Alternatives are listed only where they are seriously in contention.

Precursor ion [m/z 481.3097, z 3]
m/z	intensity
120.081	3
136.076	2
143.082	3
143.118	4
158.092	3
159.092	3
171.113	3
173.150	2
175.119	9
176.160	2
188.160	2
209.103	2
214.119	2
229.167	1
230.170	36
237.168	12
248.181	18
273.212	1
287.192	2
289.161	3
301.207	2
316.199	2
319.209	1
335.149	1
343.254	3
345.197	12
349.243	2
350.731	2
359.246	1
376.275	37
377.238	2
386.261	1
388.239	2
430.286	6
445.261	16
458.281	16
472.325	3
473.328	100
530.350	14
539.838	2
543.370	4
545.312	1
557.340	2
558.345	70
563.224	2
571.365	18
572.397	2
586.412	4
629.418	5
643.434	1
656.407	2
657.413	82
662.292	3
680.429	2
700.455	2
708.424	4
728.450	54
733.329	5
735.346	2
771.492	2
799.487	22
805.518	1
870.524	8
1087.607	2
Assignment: [+229.1629]-GTGIVAAAVPK[+229.1629] (secure)
PTMs: a TMT 6/10/11-plex tag on the N-terminus and a TMT 6/10/11-plex tag on K11 | Formula: C60[13C]8H118N14[15N]2O17 | Monoisotopic mass: 1440.9070 Da | Error: +0.2 ppm | Share of listed intensity explained: 75% | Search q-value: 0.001 | Observed mass: 1440.907 Da | Order not shown by the fragments: none
Fragment assignments: int(AA) (143.082), int(GI-CO) (143.118), int(GI) (171.113), int(AAA) (214.119), cleaved tag (230.170), y2++ (237.168), b1 (287.192), y1-NH3 (359.246), y1 (376.275), b2 (388.239), b3 (445.261), y2 (473.328), a4 (530.350), b4 (558.345), y3 (572.397), a5 (629.418), y4 (643.434), b5 (657.413), a6 (700.455), b6 (728.450), a7 (771.492), b7 (799.487), b8 (870.524)

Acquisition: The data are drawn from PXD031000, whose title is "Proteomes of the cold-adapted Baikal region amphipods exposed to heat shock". Experimental condition: organism: Eulimnogammarus cyaneus; material: whole body; mixed conditions: heat shock (24.6 °C, 24 h), control 6 °C before and after exposition, pooled reference. Protein digestion was performed with trypsin. Instrument of acquisition: Q Exactive. These are deconvoluted peaks, so an ion of higher charge, the precursor included, can appear at its 1+ m/z.